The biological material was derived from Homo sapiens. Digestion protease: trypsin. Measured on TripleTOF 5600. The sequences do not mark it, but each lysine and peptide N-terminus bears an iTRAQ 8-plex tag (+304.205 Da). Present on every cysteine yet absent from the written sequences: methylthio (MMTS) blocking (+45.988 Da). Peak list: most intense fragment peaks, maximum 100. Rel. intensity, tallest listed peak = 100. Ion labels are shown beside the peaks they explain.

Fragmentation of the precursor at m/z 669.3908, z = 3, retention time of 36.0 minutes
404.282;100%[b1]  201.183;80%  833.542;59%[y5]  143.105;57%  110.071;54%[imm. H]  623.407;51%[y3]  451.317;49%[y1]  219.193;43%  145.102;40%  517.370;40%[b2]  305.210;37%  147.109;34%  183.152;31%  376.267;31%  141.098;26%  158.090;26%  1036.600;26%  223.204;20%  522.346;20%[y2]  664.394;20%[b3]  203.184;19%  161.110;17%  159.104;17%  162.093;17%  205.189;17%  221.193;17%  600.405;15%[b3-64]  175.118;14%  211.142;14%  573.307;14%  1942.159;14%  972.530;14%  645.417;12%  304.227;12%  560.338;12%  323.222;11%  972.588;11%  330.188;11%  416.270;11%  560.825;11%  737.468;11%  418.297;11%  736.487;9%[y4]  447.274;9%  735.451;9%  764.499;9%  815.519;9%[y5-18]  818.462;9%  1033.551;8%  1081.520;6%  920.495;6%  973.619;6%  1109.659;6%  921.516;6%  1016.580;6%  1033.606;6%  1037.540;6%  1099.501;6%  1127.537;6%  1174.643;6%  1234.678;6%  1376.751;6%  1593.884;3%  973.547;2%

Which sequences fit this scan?
VIM(ox)VTGDHPITAK (confidence 99%)

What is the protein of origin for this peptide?
Sodium/potassium-transporting ATPase subunit alpha-1 (ATP1A1, P05023), residues 613 to 625 (other genes whose proteins hold it: 5).

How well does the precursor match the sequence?
The mass error is +0.7 ppm, as the calculated m/z is 669.3903.

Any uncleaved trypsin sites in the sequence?
There are none.

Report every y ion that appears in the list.
y1, y2, y3, y4 and y5.